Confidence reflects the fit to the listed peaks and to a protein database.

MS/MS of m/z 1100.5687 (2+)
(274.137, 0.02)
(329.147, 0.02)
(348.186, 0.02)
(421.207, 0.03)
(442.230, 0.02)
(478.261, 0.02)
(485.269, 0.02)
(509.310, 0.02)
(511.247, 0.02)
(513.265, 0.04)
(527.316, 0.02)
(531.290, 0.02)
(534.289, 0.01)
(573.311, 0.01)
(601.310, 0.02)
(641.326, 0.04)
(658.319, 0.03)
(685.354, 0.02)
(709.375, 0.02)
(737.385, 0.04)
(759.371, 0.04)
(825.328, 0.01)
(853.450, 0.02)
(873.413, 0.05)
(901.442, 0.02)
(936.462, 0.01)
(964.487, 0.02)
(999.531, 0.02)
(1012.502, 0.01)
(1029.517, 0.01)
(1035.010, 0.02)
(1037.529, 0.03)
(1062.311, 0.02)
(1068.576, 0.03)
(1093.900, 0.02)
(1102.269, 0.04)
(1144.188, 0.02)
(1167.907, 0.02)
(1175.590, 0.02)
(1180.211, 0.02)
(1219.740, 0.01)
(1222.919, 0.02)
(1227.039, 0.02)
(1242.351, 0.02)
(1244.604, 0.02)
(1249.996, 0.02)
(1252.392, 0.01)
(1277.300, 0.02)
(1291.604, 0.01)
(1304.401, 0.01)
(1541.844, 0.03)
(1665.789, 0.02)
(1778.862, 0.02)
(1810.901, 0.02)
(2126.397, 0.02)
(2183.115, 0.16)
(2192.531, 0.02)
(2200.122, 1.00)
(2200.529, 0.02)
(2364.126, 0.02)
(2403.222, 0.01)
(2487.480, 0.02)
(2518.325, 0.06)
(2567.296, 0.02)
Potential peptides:
* QAEIAQLM[Oxidation]SLIINTFYSNK [probable]
Modified residues: oxidation on M8; Chemical formula: C98H158N24O31S; Calculated mass: 2199.1246 Da; Precursor mass error: -0.8 ppm; Explained intensity: 55%; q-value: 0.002; Residues whose order the peaks leave open: Q1-E3, L7-M8, S9-I12, S17-K19
Marked peaks: 2200.122 is precursor; 873.413 is y_7; 641.326 is b_6; 513.265 is b_5; 759.371 is y_6; 737.385 is b_7-NH3; 658.319 is y_5; 1068.576 is precursor-CH4SO²⁺; 329.147 is b_3; 348.186 is y_3; 485.269 is a_5; 901.442 is b_8; 442.230 is b_4; 511.247 is y_4

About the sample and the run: Taxon: Mus musculus. Sample details: treatment: proximity-dependent biotinylation of Lima1 interactors; extract: anti-biotin antibody enrichment of biotinylated peptides. Proteins were digested with trypsin. Instrument of acquisition: timsTOF Pro. Peaks come from MaxQuant's processed lists, in which most multiply charged fragments are given as 1+.